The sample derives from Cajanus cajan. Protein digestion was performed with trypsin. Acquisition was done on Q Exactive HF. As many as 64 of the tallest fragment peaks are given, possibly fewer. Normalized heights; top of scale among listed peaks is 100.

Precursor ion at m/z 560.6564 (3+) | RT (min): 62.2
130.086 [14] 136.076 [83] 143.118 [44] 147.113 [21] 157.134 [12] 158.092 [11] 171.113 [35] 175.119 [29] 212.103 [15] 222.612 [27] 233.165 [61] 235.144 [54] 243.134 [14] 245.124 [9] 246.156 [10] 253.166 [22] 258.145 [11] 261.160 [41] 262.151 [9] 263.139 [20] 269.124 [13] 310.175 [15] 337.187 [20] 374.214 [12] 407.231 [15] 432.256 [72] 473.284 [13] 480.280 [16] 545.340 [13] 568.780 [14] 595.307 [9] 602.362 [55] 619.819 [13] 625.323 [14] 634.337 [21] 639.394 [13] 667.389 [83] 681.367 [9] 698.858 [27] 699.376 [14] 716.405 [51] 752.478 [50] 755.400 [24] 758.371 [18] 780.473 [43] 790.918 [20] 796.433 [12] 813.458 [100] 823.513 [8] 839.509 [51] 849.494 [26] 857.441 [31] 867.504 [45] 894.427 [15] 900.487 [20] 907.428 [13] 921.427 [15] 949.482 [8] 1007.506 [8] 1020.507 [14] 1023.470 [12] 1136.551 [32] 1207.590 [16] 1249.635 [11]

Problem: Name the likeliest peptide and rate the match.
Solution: IRPVGSGLSPNGIGLSR (99%)

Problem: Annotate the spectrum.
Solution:
mz,ion
175.119,y1 +R
262.151,y2 +S
432.256,y4 +GL
545.340,y5 +I
602.362,y6 +G
716.405,y7 +N
813.458,y8 +P
407.231,y8^2
900.487,y9 +S
667.389,b7
780.473,b8 +L
867.504,b9 +S
158.092,y1-NH3
245.124,y2-NH3
699.376,y7-NH3
796.433,y8-NH3
253.166,b2-NH3
849.494,b9-H2O
639.394,a7
752.478,a8
839.509,a9
258.145,int SGL
269.124,int PNG

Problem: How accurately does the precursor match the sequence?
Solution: The calculated m/z equals 560.6566; accordingly, the error equals -0.3 ppm.